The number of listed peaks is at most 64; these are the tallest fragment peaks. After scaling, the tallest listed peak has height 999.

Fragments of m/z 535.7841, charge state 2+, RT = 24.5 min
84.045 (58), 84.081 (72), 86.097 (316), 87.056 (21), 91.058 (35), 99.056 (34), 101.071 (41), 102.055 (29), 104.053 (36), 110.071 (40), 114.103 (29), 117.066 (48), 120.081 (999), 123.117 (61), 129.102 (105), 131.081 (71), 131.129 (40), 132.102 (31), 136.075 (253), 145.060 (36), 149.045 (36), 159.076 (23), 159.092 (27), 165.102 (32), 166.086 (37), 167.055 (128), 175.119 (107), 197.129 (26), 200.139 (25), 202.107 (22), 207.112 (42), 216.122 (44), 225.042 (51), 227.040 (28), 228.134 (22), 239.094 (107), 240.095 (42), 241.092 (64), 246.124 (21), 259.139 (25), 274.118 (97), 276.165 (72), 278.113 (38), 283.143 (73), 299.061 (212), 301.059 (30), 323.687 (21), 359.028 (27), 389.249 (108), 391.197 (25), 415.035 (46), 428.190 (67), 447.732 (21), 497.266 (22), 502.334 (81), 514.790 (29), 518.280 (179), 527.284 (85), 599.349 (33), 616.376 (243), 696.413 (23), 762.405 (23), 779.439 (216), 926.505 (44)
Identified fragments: 175.119: y1 +R, 276.165: y2 +T, 389.249: y3 +L, 502.334: y4 +L, 616.376: y5 +N, 779.439: y6 +Y, 926.505: y7 +F, 145.060: b2 +GS, 259.139: y2-NH3, 599.349: y5-NH3, 274.118: b3-H2O, 117.066: a2, 200.139: NL-CO internal, 228.134: NL internal, 278.113: YN internal, 391.197: YNL internal, 86.097: imm L/I, 87.056: imm N, 120.081: imm F, 136.075: imm Y
Peptide: GSFYNLLTR
Est. probability: 99%
Mods: none | Formula: C49H75N13O14 | Theoretical neutral mass: 1069.5556 Da | Intensity explained: 55% | Cleavages seen: 7 of 8 | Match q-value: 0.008 | From protein: GPI-anchor transamidase component PIGT (PIGT, Q969N2) | Location: 541-549 | Species: Homo sapiens

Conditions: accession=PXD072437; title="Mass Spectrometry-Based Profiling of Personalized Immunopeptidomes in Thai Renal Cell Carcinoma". The origin of the sample is Homo sapiens. The sample: material: kidney tumour tissue; clinical group: renal cell carcinoma; extract: HLA class I immunopeptides (W6/32 immunoprecipitation); fraction: 6. Data were acquired on peptides that had not been treated with a protease. The measurements were made on Q Exactive HF.